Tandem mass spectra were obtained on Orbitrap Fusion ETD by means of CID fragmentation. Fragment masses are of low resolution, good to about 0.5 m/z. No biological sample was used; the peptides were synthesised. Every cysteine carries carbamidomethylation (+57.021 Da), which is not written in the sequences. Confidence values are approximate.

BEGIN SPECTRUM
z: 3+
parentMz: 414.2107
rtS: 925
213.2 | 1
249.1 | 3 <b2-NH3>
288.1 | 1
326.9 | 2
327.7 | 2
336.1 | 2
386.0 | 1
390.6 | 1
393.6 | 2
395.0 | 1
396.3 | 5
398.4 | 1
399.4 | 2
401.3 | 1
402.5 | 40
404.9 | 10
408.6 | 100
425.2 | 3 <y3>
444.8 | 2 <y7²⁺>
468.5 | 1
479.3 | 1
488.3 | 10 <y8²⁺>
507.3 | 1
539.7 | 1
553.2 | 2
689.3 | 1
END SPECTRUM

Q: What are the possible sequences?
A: QHSSFTQHLR
How sure: 0.99

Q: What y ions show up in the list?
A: y3, y7 and y8.